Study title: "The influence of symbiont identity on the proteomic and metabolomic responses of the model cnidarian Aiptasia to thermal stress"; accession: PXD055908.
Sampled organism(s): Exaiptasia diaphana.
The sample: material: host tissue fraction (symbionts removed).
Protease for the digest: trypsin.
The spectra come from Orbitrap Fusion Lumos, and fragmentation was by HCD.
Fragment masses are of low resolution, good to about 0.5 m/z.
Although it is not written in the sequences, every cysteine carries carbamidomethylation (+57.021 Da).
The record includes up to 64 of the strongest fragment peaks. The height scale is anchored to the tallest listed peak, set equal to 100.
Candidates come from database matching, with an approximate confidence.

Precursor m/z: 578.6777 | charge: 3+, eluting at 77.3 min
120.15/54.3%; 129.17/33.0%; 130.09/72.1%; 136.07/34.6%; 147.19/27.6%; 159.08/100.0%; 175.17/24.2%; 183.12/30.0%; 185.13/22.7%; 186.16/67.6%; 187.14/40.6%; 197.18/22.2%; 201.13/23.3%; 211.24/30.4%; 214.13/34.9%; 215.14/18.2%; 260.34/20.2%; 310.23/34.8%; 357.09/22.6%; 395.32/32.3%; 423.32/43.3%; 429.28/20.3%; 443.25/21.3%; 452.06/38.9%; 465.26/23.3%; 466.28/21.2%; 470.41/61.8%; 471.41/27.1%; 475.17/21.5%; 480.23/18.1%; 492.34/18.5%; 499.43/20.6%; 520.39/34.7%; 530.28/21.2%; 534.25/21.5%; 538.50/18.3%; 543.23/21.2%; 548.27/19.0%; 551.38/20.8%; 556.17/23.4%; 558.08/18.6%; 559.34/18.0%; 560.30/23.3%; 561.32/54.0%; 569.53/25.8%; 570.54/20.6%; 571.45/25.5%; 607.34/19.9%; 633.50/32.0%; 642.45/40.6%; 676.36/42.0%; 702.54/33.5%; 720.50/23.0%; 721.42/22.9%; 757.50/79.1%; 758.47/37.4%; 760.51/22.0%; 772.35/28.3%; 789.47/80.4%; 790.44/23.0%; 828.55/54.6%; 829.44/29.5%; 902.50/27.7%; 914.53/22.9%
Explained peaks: {"y1-H2O": 129.17, "y1": 147.19, "imm(W)": 159.08, "a2": 183.12, "b2": 211.24, "y2": 260.34, "b3": 310.23, "b4": 423.32, "y4": 470.41, "b5": 520.39, "y10++": 551.38, "y5": 571.45, "b6": 633.50, "y6": 642.45, "b7-H2O": 702.54, "b7": 720.50, "y7": 757.50, "y7 isotope": 758.47, "y8": 828.55, "y8 isotope": 829.44}
Proposed peptides:
* IPVLPISWADATPLLK (99%)
Molecular formula: C84H136N18O21 | Precursor error: -0.8 ppm | Matched intensity: 38% | Source protein: glutamate carboxypeptidase II (A0A913WVY8) | Location: 319-334 | Protein's organism: Exaiptasia diaphana | Measured neutral mass: 1733.011 Da | Order not fixed by the main ion series: I1-P2, P13-L14